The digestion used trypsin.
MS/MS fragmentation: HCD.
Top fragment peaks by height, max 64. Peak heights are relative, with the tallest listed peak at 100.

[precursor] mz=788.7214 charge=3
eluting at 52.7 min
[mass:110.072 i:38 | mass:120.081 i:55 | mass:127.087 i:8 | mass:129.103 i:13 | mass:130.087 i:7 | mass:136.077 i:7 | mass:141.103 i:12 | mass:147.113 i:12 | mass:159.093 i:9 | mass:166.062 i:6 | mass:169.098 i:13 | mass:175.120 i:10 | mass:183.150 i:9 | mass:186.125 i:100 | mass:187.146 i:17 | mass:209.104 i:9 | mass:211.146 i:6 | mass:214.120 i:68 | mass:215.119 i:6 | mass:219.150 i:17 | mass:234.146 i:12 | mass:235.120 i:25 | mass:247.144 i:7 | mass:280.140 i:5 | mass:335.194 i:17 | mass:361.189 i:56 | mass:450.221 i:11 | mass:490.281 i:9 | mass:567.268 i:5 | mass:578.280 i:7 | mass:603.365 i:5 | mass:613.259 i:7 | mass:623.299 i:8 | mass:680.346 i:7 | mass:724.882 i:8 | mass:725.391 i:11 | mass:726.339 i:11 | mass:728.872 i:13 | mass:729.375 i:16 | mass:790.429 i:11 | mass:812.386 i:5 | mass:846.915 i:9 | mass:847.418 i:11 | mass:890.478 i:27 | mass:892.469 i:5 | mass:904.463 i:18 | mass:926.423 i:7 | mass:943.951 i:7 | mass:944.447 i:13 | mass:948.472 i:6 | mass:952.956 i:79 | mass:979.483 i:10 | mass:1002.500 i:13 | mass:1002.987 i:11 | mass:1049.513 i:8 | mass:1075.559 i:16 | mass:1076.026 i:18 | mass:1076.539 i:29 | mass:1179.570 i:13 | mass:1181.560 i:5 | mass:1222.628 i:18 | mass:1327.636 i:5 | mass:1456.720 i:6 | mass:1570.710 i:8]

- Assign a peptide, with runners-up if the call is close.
  NVFVPDEDRLPGVNSFQDTSK
P(correct): 99%
Other contenders: none found

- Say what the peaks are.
  * 120.081 = Imm-F
* 129.103 = y1-H2O
* 130.087 = y1-NH3
* 147.113 = y1
* 159.093 = y3-H2O(2+)
* 183.150 = int(LP-CO)
* 186.125 = a2
* 211.146 = int(LP)
* 214.120 = b2
* 219.150 = int(VF-CO)
* 234.146 = y2
* 247.144 = int(VF)
* 335.194 = y3
* 361.189 = b3
* 450.221 = y4
* 578.280 = y5
* 613.259 = int(PDEDR)
* 724.882 = y13(2+)
* 812.386 = y7
* 846.915 = y15(2+)
* 847.418 = y15(2+) 13C
* 926.423 = y8
* 943.951 = y17-H2O(2+)
* 944.447 = y17-NH3(2+)
* 952.956 = y17(2+)
* 1002.500 = y18(2+)
* 1076.026 = y19(2+)
* 1179.570 = y11

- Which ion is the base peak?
  The peak at m/z 186.125 is assigned to a2, which represents the first 2 residues (NV), charge 1+, minus CO.

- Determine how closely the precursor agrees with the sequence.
  Theoretical m/z = 788.7204, thus error = +1.3 ppm.

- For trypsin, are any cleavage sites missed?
  1, namely after R9.

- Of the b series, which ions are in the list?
  b2 and b3.